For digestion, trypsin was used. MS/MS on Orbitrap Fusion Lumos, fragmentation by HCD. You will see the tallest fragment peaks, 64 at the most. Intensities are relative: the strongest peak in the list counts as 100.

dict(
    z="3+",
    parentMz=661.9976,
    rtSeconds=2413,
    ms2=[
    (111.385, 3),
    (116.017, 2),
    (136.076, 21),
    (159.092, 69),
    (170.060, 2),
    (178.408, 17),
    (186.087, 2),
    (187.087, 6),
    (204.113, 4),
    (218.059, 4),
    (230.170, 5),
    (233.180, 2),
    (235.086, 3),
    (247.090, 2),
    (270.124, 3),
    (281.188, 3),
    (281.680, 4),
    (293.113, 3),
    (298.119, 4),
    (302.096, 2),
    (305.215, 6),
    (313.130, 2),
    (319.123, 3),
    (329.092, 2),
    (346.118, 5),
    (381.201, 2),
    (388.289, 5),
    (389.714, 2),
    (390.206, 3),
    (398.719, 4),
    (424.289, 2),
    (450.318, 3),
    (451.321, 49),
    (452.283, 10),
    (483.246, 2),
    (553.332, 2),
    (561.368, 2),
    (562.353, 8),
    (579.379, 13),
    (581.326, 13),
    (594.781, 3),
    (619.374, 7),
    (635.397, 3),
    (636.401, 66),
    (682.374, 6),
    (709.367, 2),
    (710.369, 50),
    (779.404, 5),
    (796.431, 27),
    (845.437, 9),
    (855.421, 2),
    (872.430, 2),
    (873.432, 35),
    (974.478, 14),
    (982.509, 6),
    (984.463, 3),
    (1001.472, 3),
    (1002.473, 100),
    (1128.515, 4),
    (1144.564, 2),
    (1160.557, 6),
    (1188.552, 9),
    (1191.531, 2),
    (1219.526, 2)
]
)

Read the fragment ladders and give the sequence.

The precursor has m/z 661.9976 and charge 3+, which gives a neutral mass of 1982.971 Da.

Reading the y ions from the C-terminus, with water plus a proton (19.018) as the start:
y1 451.321: +432.303 = K(+304.21)
y2 579.379: +128.058 = Q
y3 636.401: +57.022 = G
y4 796.431: +160.030 = C(+57.02)
y5 982.509: +186.078 = W
MH+ minus the last y ion: 1001.47 = a gap, not read here

b ladder as read from the N-terminus, with a proton (1.007) as the base:
b1 452.283: +451.276 = F with the terminal +304.21
b2 581.326: +129.043 = E
b3 710.369: +129.043 = E
b4 873.432: +163.063 = Y
b5 1002.473: +129.041 = E
b6 1188.552: +186.079 = W

(+304.21)-FEEYEWC(+57.02)GQK(+304.21) matches; calculated mass 1982.969 Da.

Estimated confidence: 0.99
Interpreted peaks:
136.076 Y immonium
159.092 W immonium
186.087 internal-GQ
218.059 internal-C(+57.02)G
281.680 y2-NH3^2
293.113 internal-EY
305.215 whole tag
346.118 internal-C(+57.02)GQ
390.206 y4-NH3^2
398.719 y4^2
424.289 a1
451.321 y1
452.283 b1
483.246 y5-NH3^2
553.332 a2
561.368 y2-H2O
562.353 y2-NH3
579.379 y2
581.326 b2
619.374 y3-NH3
636.401 y3
682.374 a3
710.369 b3
779.404 y4-NH3
796.431 y4
845.437 a4
855.421 b4-H2O
873.432 b4
974.478 a5
982.509 y5
984.463 b5-H2O
1002.473 b5
1160.557 a6
1188.552 b6